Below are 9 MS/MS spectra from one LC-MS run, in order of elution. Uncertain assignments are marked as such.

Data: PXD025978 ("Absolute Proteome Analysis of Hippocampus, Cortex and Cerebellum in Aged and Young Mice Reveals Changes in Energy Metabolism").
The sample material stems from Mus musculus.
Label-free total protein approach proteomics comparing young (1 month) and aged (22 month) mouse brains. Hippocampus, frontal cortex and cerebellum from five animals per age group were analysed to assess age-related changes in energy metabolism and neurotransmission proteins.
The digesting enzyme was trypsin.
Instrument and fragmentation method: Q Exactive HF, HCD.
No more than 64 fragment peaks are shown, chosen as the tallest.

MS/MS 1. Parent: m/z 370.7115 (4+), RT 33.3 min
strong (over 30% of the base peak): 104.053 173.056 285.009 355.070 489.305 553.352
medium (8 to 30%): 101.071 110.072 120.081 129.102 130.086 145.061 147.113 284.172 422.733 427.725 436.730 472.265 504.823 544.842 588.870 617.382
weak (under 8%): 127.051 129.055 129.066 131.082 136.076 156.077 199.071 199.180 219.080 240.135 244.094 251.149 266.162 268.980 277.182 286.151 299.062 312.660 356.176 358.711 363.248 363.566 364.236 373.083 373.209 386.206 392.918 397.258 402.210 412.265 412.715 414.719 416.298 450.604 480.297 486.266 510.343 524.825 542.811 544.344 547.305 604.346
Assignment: MDGAPSRVLHIRK, firm, 99%
Bonds covered: 6 of 12
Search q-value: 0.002
Protein match: Polypyrimidine tract-binding protein 2 (Ptbp2, Q91Z31)
Organism: Mus musculus
Labelled peaks: y1 = 147.113, y3 = 416.298, y4 = 553.352, y4²⁺ = 277.182, y8²⁺ = 504.823, y10²⁺ = 588.870, y10³⁺ = 392.918, y11²⁺ = 617.382, y1-H2O = 129.102, y1-NH3 = 130.086, y9-H2O²⁺ = 544.344, y9-NH3²⁺ = 544.842, a2 = 219.080, int(DGA) = 244.094, int(LHI) = 364.236, imm(M) = 104.053, imm(H) = 110.072

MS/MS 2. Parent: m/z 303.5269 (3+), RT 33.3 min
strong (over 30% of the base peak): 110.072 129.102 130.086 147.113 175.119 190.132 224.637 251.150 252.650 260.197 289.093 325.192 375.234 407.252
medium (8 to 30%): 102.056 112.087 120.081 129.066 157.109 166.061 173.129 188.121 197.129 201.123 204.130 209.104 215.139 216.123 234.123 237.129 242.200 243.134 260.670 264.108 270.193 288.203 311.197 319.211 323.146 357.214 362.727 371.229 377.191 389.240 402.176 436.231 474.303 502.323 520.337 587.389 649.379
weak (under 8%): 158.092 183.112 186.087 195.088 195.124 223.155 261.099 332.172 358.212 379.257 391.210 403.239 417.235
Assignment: RLHLELK, fair, 65% / RIHLEIK, speculative, 35%
The sequence fits with Ile and with Leu.
Labelled peaks for the first candidate: y1 = 147.113, y2 = 260.197, y3 = 389.240, y3²⁺ = 195.124, y4 = 502.323, b2 = 270.193, b3 = 407.252, b3²⁺ = 204.130, b4 = 520.337, b4²⁺ = 260.670, b5 = 649.379, b5²⁺ = 325.192, y1-H2O = 129.102, y1-NH3 = 130.086, y3-H2O = 371.229, a2 = 242.200, a3 = 379.257, imm(E) = 102.056, imm(H) = 110.072, imm(R-NH3) = 112.087
Likely co-fragmented peptide: NAHLVSLR/3 at m/z 303.85, with y1 = 175.119, b2 = 186.087, y2 = 288.203, b3 = 323.146, y3 = 375.234, b4 = 436.231, y4 = 474.303, y5 = 587.389

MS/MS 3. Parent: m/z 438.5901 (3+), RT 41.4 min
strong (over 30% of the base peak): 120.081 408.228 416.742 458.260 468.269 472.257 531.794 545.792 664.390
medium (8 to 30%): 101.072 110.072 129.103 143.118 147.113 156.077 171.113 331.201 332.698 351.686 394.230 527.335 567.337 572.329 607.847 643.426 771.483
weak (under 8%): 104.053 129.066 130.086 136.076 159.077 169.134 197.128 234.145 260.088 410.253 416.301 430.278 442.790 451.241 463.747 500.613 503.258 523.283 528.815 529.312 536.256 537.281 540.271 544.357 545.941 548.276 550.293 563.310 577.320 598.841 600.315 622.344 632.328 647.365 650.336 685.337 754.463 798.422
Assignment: VASGDLQVQRLK, good, 90%
Bonds covered: 9 of 11
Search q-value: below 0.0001
Protein match: Immunoglobulin superfamily member 8 (Igsf8, Q8R366)
Organism: Mus musculus
Labelled peaks: y1 = 147.113, y3 = 416.301, y4 = 544.357, y5 = 643.426, y6 = 771.483, y7²⁺ = 442.790, y9²⁺ = 528.815, y10²⁺ = 572.329, y11²⁺ = 607.847, b2 = 171.113, y1-H2O = 129.103, y1-NH3 = 130.086, y4-NH3 = 527.335, y6-NH3 = 754.463, y11-H2O²⁺ = 598.841, a2 = 143.118, imm(Q) = 101.072

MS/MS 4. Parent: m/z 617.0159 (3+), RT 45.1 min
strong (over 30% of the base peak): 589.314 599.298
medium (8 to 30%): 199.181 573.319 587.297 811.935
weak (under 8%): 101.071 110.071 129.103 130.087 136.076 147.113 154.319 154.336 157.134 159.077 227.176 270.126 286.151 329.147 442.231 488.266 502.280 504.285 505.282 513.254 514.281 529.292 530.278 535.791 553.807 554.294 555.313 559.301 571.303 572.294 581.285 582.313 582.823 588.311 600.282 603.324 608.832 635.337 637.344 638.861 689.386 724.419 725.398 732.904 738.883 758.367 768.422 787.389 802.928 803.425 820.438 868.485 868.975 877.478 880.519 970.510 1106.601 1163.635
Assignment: ILSASTIGPEGVHQRGVK, firm, 99%
Bonds covered: 12 of 17
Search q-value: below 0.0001
Protein match: Isoform 7 of PALM2-AKAP2 fusion protein (Pakap, O54931-7)
Organism: Mus musculus
Labelled peaks: y1 = 147.113, y6 = 724.419, y8 = 880.519, y9²⁺ = 505.282, y10 = 1106.601, y10²⁺ = 553.807, y11 = 1163.635, y11²⁺ = 582.313, y12²⁺ = 638.861, y13²⁺ = 689.386, y14²⁺ = 732.904, y15²⁺ = 768.422, y16²⁺ = 811.935, y17²⁺ = 868.485, b2 = 227.176, b6 = 573.319, y1-H2O = 129.103, y1-NH3 = 130.087, y16-H2O²⁺ = 802.928, y16-NH3²⁺ = 803.425, b6-H2O = 555.313, a2 = 199.181, imm(Q) = 101.071, imm(H) = 110.071

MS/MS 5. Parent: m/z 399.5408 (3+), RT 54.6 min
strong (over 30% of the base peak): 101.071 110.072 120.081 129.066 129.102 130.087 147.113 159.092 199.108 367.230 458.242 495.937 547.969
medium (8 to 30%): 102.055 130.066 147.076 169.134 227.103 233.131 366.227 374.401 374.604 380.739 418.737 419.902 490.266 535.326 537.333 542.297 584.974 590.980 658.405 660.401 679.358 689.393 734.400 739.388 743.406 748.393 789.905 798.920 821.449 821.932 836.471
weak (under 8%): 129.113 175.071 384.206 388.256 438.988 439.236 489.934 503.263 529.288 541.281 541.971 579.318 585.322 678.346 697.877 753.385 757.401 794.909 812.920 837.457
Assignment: SSWFGLRESK, good, 90%
Bonds covered: 4 of 9
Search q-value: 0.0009
Protein match: Rab11 family-interacting protein 5 (Rab11fip5, Q8R361)
Organism: Mus musculus
Labelled peaks: y1 = 147.113, y6 = 689.393, y7 = 836.471, y7²⁺ = 418.737, b2 = 175.071, y1-H2O = 129.102, y1-NH3 = 130.087, y8-NH3²⁺ = 503.263, a2 = 147.076, imm(E) = 102.055, imm(F) = 120.081, imm(R) = 129.113, imm(W) = 159.092

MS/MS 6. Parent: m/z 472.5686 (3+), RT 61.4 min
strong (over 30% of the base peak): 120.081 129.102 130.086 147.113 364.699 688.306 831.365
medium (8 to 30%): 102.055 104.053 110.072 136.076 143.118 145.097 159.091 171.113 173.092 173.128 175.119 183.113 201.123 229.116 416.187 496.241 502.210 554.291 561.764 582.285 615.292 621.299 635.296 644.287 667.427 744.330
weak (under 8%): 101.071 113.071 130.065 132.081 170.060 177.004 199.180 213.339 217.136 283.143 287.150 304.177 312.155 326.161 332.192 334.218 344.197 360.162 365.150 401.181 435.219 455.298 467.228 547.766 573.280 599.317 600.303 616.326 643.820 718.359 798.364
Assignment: WRTEDFRMFK, firm, 99%
Bonds covered: 5 of 9
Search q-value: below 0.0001
Protein match: U2 snRNP-associated SURP motif-containing protein (U2surp, Q6NV83)
Organism: Mus musculus
Labelled peaks: y1 = 147.113, y5²⁺ = 364.699, b4 = 573.280, b5 = 688.306, b7²⁺ = 496.241, b8²⁺ = 561.764, b9²⁺ = 635.296, y1-H2O = 129.102, y1-NH3 = 130.086, b2-NH3 = 326.161, int(FR) = 304.177, int(FRM) = 435.219, int(FRMF) = 582.285, imm(E) = 102.055, imm(M) = 104.053, imm(F) = 120.081, imm(W) = 159.091
Likely co-fragmented peptide: LSELHCDK/2 at m/z 472.73, with b2 = 201.123, y3 = 365.150, y4 = 502.210, y5 = 615.292, y6 = 744.330, y7 = 831.365

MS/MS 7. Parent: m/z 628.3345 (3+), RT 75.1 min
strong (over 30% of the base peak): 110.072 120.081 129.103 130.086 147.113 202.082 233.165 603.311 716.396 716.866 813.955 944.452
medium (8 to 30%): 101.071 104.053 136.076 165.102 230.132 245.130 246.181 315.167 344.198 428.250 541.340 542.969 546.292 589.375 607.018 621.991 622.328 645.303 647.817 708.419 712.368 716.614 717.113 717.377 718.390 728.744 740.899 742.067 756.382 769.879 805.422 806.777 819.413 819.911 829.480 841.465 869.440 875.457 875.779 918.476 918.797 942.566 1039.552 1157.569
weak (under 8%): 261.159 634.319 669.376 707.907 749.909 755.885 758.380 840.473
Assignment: MERDILADVNHPFVVK, firm, 99%
Bonds covered: 9 of 15
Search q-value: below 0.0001
Protein match: Ribosomal protein S6 kinase alpha-1 (Rps6ka1, P18653)
Organism: Mus musculus
Labelled peaks: y1 = 147.113, y2 = 246.181, y5 = 589.375, y7 = 840.473, b5 = 645.303, b6 = 758.380, b8 = 944.452, b10 = 1157.569, b11²⁺ = 647.817, b13²⁺ = 769.879, b14²⁺ = 819.413, y1-H2O = 129.103, y1-NH3 = 130.086, prec-H2O³⁺ = 622.328, int(PFV) = 344.198, imm(M) = 104.053, imm(H) = 110.072, imm(F) = 120.081, b14²⁺ isotope = 819.911
Likely co-fragmented peptide: SNILLLGPTGSGK/2 at m/z 628.87, with b2 = 202.082, b3 = 315.167, b4 = 428.250, y6 = 546.292, y7 = 603.311, y8 = 716.396, y9 = 829.480, y10 = 942.566

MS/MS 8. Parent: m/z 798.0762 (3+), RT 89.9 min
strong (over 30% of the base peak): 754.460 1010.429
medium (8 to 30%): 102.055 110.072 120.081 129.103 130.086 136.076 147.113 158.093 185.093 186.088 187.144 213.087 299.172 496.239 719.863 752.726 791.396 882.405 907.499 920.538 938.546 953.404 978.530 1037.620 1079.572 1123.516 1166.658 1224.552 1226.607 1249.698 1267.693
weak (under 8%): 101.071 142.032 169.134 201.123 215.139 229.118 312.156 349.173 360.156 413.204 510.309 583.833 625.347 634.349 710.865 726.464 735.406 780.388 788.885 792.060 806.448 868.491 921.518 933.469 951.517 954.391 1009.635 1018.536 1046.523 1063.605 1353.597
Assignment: NAIVRSLPSVETLGCTSVICSDK, good, 90%
Bonds covered: 9 of 22
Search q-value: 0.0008
Labelled peaks: y1 = 147.113, y3 = 349.173, b2 = 186.088, b3 = 299.172, b7 = 754.460, b9 = 938.546, b10 = 1037.620, b11 = 1166.658, b11²⁺ = 583.833, b12 = 1267.693, y1-H2O = 129.103, y1-NH3 = 130.086, b9-H2O = 920.538, b9-NH3 = 921.518, b10-H2O²⁺ = 510.309, b12-H2O = 1249.698, b12-H2O²⁺ = 625.347, a2 = 158.093, a7 = 726.464, int(PSVE) = 413.204, imm(E) = 102.055
Likely co-fragmented peptide: SAPDFTATAVVDGAFK/2 at m/z 798.90, with y7 = 735.406, y8 = 806.448, y10 = 978.530, y11 = 1079.572

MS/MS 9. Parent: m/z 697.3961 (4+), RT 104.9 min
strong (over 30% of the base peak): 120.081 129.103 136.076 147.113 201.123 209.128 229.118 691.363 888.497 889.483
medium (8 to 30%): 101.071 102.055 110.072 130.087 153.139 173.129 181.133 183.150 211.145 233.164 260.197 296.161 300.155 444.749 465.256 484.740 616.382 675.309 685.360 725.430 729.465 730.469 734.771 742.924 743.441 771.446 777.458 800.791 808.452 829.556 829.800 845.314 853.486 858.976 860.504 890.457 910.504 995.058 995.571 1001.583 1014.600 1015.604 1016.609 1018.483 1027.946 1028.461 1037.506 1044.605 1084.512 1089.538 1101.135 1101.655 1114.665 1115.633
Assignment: DLASAQLVQILHRLLADERSAPEIK, good, 90%
Bonds covered: 10 of 24
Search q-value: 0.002
Labelled peaks: y1 = 147.113, y2 = 260.197, y8²⁺ = 465.256, y17²⁺ = 995.058, y18²⁺ = 1044.605, y19²⁺ = 1101.135, y21³⁺ = 800.791, y22³⁺ = 829.800, y23³⁺ = 853.486, b2 = 229.118, b3 = 300.155, b20²⁺ = 1115.633, y1-H2O = 129.103, y1-NH3 = 130.087, b14-NH3²⁺ = 771.446, a2 = 201.123, imm(Q) = 101.071, imm(E) = 102.055, imm(H) = 110.072